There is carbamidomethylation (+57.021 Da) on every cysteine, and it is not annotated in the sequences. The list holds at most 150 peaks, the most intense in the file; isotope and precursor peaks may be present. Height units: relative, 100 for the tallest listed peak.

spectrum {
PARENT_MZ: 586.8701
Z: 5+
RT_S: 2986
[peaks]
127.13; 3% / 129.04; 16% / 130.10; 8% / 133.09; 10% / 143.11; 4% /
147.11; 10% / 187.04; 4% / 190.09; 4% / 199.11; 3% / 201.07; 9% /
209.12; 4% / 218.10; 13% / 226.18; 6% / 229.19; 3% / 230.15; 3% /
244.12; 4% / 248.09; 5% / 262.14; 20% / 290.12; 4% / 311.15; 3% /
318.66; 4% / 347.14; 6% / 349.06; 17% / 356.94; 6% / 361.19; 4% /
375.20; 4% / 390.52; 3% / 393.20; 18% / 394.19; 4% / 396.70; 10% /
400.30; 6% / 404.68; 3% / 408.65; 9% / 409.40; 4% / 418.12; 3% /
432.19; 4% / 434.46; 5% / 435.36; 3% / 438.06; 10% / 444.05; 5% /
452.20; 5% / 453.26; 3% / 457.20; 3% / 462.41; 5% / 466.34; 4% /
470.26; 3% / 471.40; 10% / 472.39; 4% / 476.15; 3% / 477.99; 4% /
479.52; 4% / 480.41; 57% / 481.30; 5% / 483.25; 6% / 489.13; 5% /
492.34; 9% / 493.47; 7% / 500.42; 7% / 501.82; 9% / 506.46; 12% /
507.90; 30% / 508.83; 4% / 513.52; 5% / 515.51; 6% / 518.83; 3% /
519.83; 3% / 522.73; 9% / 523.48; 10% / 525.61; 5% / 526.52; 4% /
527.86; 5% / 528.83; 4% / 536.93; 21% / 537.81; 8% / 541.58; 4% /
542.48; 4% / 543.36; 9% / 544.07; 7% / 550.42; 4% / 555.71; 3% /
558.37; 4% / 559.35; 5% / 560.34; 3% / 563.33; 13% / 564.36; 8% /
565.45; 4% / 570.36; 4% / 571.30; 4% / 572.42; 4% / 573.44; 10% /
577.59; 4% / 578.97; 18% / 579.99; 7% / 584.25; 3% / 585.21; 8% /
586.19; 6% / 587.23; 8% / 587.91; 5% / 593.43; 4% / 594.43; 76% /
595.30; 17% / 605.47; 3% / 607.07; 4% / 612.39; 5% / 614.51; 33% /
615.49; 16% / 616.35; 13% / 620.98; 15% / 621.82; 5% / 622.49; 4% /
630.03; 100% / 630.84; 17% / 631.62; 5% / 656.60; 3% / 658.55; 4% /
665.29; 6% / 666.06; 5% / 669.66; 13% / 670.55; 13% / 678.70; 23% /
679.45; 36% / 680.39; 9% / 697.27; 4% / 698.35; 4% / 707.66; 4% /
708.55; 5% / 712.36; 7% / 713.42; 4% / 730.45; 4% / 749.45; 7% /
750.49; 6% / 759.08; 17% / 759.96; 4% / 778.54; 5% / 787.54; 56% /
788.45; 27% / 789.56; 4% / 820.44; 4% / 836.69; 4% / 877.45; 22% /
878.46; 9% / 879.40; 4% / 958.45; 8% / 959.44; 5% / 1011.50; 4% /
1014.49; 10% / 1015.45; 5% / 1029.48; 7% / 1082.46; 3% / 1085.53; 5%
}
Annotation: {"147.11": "y1 +K", "262.14": "y2 +D", "393.20": "y3 +M", "492.34": "y4 +V", "563.33": "y5 +A", "749.45": "y7 +AD", "820.44": "y8 +A", "877.45": "y9 +G", "1014.49": "y10 +H", "507.90": "y10(2+)", "1085.53": "y11 +A", "543.36": "y11(2+)", "578.97": "y12(2+) +A", "614.51": "y13(2+) +A", "759.08": "y15(2+) +CE", "506.46": "y15(3+)", "787.54": "y16(2+) +G", "230.15": "b2 +TK", "500.42": "b5 +GRG", "712.36": "b7 +PD", "480.41": "b9(2+) +SC", "536.93": "b10(2+) +I", "594.43": "b11(2+) +D", "630.03": "b12(2+) +A", "129.04": "y1-18", "394.19": "y3 13C", "878.46": "y9 13C", "1015.45": "y10 13C"}
Candidate: TKGRGPDSCIDAVGCEAAAHGAADAVMDK (confidence 0.99)
Molecular formula: C117H192N38O44S3
Calculated mass: 2929.3117 Da
Mass error: +0.8 ppm
Bonds covered: 21 of 28
From protein: Glutathione-dependent formaldehyde dehydrogenase (HKX05_19815, A0A7Y7QYK4)
Position in protein: 249-277
Observed mass: 2929.314 Da
Stretches of unproven order: T1-K2, G3-G5, P6-D7, S8-C9, C15-E16, A23-D24

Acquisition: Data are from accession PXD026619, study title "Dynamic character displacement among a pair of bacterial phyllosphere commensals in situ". The study's record names Rhizobium sp. Leaf68 and Sphingomonas sp. Leaf257. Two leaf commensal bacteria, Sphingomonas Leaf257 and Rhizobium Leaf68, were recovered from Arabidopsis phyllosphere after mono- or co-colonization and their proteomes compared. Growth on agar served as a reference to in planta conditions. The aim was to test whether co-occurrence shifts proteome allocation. Cell pellets lysed in urea with sonication, reduced, alkylated, trypsin digested, C18 desalted; analysed by nanoUPLC on Orbitrap Fusion Tribrid, 3% ACN/0.1% FA resolubilization. The peptides result from digestion with trypsin. Acquisition details: instrument Orbitrap Fusion, fragmentation HCD. Expect fragment mass errors of up to 0.5 m/z.